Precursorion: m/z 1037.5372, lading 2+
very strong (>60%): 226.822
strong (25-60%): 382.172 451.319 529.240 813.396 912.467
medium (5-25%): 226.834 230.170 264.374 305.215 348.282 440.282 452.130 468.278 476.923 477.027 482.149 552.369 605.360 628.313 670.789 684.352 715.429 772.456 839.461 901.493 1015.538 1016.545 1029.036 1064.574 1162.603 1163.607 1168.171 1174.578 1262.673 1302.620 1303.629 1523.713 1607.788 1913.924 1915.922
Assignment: [TMTpro]-YSEEVFNEGYTK[TMTpro] (very strong, 99%)
Modified residues: a TMTpro tag on the N-terminus and a TMTpro tag on K12; Formula: C82[13C]14H142N16[15N]4O30; Error: +2.2 ppm; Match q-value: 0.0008; Protein match: Phytoene dehydrogenase (Bd1724, Q6MMB2); Protein positions: 130-141; Taxon: Bdellovibrio bacteriovorus; Neutral mass: 2073.060 Da; Stretches of unproven order: S2-E3
Annotated peaks: 813.396 = b4; 451.319 = y1; 912.467 = b5; 468.278 = b1; 772.456 = y4; 552.369 = y2; 1303.629 = b8 M+1; 305.215 = intact tag; 1163.607 = y7 M+1; 684.352 = b3; 1016.545 = y6 M+1; 440.282 = a1; 1302.620 = b8; 1162.603 = y7; 1015.538 = y6; 901.493 = y5; 715.429 = y3

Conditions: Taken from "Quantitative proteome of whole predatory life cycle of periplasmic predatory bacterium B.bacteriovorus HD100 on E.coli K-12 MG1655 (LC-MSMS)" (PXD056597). The sample originates from Bdellovibrio bacteriovorus HD100. The protease here was trypsin. Acquired on Orbitrap Fusion Lumos.